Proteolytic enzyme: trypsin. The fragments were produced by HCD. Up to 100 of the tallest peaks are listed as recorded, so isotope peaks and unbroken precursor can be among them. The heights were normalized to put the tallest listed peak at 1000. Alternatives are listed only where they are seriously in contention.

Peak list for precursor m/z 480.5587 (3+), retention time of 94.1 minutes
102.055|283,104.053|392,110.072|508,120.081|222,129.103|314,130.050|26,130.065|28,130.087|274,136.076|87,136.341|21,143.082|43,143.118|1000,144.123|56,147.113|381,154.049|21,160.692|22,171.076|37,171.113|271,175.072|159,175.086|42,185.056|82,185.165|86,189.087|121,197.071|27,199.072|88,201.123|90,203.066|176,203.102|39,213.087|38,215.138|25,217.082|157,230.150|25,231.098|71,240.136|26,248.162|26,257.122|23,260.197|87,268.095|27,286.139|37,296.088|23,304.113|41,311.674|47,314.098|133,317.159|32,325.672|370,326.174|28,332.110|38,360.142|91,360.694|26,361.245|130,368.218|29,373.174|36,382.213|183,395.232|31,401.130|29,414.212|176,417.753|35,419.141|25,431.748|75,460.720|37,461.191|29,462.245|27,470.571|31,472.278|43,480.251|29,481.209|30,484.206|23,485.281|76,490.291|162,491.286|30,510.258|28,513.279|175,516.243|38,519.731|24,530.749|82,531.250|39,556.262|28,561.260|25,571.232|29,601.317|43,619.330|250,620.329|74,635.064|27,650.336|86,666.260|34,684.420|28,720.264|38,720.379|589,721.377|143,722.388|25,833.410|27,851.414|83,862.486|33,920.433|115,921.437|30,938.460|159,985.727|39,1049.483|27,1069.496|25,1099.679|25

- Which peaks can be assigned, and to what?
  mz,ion
147.113,y(1)
260.197,y(2)
361.245,y(3)
490.291,y(4)
619.330,y(5)
720.379,y(6)
360.694,y(6)^2
851.414,y(7)
938.460,y(8)
171.113,b(2)
286.139,b(3)
373.174,b(4)
129.103,y(1)-18
130.087,y(1)-17
472.278,y(4)-18
601.317,y(5)-18
833.410,y(7)-18
920.433,y(8)-18
460.720,y(8)-18^2
1049.483,y(9)-18
484.206,b(5)-18
571.232,b(6)-18
143.118,a(2)
175.072,int N(deam)S-28
185.056,int N(deam)S-18
189.087,int SE-28
199.072,int SE-18
203.066,int N(deam)S
203.102,int TE-28
213.087,int TE-18
215.138,int TL
217.082,int SE
231.098,int TE
304.113,int SES
314.098,int N(deam)SE-18
332.110,int N(deam)SE
360.142,int TEE
419.141,int N(deam)SES
461.191,int TEET
102.055,immonium E
104.053,immonium M
144.123,a(2) iso1
620.329,y(5) iso1
721.377,y(6) iso1
921.437,y(8)-18 iso1

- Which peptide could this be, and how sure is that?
  GLN(deam)SESMTEETLK - 99%

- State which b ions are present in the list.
  b2, b3 and b4.

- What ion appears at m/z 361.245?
  The ion at m/z 361.245 is y(3), corresponding to the last 3 residues (TLK), charge 1+.